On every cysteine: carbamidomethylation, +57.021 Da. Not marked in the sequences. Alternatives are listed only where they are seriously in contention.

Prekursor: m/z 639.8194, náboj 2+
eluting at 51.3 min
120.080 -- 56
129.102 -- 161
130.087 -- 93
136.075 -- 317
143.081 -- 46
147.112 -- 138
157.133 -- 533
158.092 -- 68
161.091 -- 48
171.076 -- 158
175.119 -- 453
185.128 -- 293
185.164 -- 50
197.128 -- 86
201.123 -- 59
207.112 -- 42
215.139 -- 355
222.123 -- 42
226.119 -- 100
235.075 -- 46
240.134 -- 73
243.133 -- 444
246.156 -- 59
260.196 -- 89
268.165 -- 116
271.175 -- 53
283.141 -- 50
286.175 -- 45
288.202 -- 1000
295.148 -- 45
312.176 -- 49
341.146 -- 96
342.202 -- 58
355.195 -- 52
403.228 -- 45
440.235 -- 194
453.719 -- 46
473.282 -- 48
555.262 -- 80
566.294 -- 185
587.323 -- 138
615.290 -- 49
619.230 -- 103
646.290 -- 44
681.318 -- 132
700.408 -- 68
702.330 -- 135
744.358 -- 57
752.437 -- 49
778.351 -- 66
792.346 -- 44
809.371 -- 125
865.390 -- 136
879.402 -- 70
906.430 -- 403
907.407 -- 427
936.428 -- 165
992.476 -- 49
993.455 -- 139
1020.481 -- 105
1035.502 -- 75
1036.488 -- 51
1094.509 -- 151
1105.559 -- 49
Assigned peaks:
| m/z | ion |
|---|---|
| 136.075 | Imm-Y |
| 157.133 | a2 |
| 158.092 | y1-17 |
| 175.119 | y1 |
| 185.128 | b2 |
| 197.128 | LT-18 internal |
| 215.139 | LT internal |
| 226.119 | PQ internal |
| 268.165 | b3-18 |
| 271.175 | y2-17 |
| 286.175 | b3 |
| 288.202 | y2 |
| 341.146 | PQD internal |
| 355.195 | b4-18 |
| 403.228 | y3 |
| 453.719 | y7(2+) |
| 566.294 | y4 |
| 619.230 | PQDYD internal |
| 681.318 | y5 |
| 792.346 | y6-17 |
| 809.371 | y6 |
| 906.430 | y7 |
| 993.455 | y8 |
| 1094.509 | y9 |
Leading candidate: ALTSPQDYDIR, 0.99
PTMs: none
Elemental formula: C55H87N15O20
Calculated mass: 1277.6252 Da
Matched intensity: 56%
Cleavages seen: 9 of 10
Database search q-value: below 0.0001
Protein: Iron-containing alcohol dehydrogenase (PMI0025, B4F2Z3)
Protein positions: 229-239
Taxon: Proteus mirabilis
Measured neutral mass: 1277.624 Da
Order not shown by the fragments: A1-L2

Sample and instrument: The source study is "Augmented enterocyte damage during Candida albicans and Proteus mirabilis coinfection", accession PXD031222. Species in the dataset: Candida albicans and Proteus mirabilis HI4320. Experimental condition: strain: HI4320; medium: KBM cell culture medium; treatment: none (unconditioned medium); time: 5 h. Digestion enzyme: trypsin. Run on Q Exactive HF.